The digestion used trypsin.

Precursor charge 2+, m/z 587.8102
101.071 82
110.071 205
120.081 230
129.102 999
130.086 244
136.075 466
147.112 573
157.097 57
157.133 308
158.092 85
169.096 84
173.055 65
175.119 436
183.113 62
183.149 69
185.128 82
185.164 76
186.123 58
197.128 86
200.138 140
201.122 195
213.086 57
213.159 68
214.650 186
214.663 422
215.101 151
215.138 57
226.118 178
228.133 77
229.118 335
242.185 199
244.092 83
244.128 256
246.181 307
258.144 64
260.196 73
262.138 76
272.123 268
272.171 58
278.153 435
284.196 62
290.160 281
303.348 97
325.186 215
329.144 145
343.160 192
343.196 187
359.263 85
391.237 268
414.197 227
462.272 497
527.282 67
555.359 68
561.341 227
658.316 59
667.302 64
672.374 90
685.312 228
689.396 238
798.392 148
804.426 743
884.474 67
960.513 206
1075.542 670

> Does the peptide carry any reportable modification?
Yes, this peptide carries deamidation on N2.

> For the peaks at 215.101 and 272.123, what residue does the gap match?
Subtraction gives 57.022, which matches the residue mass of glycine (G) (57.021).

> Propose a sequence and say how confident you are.
VN[Deamidated]GVDQVALMK (0.99)

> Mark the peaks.
147.112,y1+
278.153,y2+
391.237,y3+
462.272,y4+
561.341,y5+
689.396,y6+
804.426,y7+
960.513,y9+
1075.542,y10+
215.101,b2+
272.123,b3+
129.102,y1-H2O+
130.086,y1-NH3+
672.374,y6-NH3+
244.128,a3+
284.196,internal VAL
343.160,internal VDQ
414.197,internal DQVA
101.071,immonium Q

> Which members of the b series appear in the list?
b2 and b3.

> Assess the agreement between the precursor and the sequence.
The m/z should be 587.8105 in theory, so the error is -0.4 ppm.